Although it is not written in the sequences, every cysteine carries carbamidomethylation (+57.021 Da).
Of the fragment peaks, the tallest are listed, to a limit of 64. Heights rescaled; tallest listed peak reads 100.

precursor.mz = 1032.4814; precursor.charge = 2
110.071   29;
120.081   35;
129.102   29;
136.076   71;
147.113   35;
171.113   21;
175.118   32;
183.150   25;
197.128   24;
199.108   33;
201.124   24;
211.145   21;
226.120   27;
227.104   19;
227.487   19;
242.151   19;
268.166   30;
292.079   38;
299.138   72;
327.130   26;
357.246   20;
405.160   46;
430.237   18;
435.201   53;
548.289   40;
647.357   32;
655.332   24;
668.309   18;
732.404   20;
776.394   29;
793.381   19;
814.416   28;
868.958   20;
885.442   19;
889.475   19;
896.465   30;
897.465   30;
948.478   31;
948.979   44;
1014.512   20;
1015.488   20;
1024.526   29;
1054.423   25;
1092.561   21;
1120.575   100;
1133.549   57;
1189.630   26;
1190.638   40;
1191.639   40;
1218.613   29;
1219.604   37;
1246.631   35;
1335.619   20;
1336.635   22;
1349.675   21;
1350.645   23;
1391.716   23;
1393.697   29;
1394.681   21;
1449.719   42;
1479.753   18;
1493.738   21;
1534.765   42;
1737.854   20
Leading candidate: YYGGTEFIDELEVLCQK
Certainty: 99%
Modified residues: only the fixed ones; Chemical formula: C93H138N20O31S; Monoisotopic mass: 2062.9558 Da; Intensity explained: 30%; Bond coverage: 10 of 16; Protein match: Serine hydroxymethyltransferase, cytosolic (SHMT1, Q5E9P9); Protein positions: 82-98; Precursor neutral mass: 2062.948 Da; Residues the ladder does not order: G3-E6, D9-E10, C15-Q16
Assigned peaks:
147.113: y1
435.201: y3
548.289: y4
647.357: y5
776.394: y6
889.475: y7
1133.549: y9
1246.631: y10
1393.697: y11
1737.854: y15
327.130: b2
129.102: y1-H2O
299.138: a2
120.081: immonium F
136.076: immonium Y

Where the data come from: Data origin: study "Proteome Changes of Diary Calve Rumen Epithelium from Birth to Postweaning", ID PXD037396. Organism(s): Bos taurus. Conditions of this sample: strain: Holstein; material: rumen epithelium. The protease here was trypsin. Precursors were fragmented using HCD; instrument: Q Exactive HF.